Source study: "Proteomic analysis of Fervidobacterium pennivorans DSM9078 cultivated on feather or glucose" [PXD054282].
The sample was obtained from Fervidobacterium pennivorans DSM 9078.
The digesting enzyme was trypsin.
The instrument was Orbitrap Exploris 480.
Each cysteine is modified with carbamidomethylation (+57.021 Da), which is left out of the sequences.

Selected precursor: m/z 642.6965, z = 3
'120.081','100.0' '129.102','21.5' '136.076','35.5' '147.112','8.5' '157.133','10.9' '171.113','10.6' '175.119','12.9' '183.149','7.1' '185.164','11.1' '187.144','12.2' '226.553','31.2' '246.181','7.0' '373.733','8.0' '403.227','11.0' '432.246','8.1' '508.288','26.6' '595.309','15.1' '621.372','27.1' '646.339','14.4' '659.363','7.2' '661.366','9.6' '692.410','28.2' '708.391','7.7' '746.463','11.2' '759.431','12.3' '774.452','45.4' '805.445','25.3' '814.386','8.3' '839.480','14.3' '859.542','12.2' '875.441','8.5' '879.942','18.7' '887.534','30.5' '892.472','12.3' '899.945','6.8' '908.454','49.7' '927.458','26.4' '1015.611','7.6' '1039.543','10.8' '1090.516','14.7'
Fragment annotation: 120.081 F immonium | 129.102 y1-H2O | 136.076 Y immonium | 147.112 y1 | 246.181 y2 | 403.227 y7^2 | 432.246 y4 | 595.309 y5 | 661.366 b5 | 708.391 y6 | 774.452 b6 | 805.445 y7 | 859.542 a7 | 875.441 y8-NH3 | 887.534 b7 | 892.472 y8 | 1039.543 y9
First choice: IIRDYLIFSPLYGEVK
Confidence in the match: near certain, 99%
PTMs: none
Chemical formula: C93H144N20O24
Monoisotopic mass: 1925.0662 Da
Mass error: +0.7 ppm
Intensity explained: 49%
Backbone bonds with an ion: 10 of 15
Likely also present: LGNEERIDYFALSFVR (3+), giving 171.113 b2 | 175.119 y1 | 508.288 y4 | 621.372 y5 | 692.410 y6 | 839.480 y7 | 927.458 b8 | 1090.516 b9